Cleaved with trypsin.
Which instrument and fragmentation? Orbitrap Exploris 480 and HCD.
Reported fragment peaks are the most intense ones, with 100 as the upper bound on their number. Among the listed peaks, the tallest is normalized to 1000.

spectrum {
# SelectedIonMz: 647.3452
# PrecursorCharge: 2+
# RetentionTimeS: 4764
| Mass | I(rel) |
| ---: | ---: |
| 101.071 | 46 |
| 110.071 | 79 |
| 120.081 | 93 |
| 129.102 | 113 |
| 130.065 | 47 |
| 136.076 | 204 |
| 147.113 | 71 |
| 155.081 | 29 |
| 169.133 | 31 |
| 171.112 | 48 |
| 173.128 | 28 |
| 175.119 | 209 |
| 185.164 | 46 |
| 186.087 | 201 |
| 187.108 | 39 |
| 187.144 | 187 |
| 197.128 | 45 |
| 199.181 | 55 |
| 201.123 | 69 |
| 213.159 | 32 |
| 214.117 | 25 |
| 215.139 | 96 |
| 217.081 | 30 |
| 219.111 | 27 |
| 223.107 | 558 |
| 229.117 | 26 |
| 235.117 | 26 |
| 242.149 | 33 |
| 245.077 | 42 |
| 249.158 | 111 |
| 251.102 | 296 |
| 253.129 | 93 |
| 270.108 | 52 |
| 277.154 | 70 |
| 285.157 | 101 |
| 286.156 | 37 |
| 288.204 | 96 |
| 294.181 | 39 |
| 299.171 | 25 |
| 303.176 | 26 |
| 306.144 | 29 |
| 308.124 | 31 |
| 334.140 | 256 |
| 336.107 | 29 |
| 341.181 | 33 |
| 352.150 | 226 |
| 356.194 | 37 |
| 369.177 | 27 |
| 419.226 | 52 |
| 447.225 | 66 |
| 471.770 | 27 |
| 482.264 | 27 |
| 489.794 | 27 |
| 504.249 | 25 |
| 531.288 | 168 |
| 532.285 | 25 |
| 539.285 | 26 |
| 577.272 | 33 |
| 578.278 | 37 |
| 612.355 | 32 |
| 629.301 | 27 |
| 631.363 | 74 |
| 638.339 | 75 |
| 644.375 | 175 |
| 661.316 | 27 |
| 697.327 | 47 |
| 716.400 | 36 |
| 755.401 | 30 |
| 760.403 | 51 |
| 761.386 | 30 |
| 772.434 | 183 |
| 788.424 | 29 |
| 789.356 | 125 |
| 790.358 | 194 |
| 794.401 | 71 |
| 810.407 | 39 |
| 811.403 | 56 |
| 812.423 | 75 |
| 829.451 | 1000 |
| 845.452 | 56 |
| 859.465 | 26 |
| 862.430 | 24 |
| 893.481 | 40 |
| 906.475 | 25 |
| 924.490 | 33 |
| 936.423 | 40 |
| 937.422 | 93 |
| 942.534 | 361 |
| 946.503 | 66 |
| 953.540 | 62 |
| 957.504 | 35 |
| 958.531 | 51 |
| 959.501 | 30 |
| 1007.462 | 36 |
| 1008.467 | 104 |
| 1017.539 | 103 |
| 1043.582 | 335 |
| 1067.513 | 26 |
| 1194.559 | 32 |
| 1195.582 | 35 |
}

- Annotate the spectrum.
  175.119  y1
288.204  y2
531.288  y4
644.375  y5
772.434  y6
829.451  y7
942.534  y8
471.770  y8^2
1043.582  y9
251.102  b2
352.150  b3
755.401  y6-17
812.423  y7-17
334.140  b3-18
447.225  b4-18
504.249  b5-18
223.107  a2
638.339  precursor-18^2
171.112  int. LG
186.087  int. GQ
187.144  int. TL-28
197.128  int. TL-18
215.139  int. TL
242.149  int. QI
299.171  int. LGQ
356.194  int. QIN
101.071  imm. Q
136.076  imm. Y

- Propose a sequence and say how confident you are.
  SYTLGQINELR, 99%

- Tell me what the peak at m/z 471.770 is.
  That peak, m/z 471.770, is y8^2: the last 8 residues (LGQINELR), charge 2+.

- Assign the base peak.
  m/z 829.451 is assigned as y7, that is, the last 7 residues (GQINELR), charge 1+.

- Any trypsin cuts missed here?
  Missed sites: 0.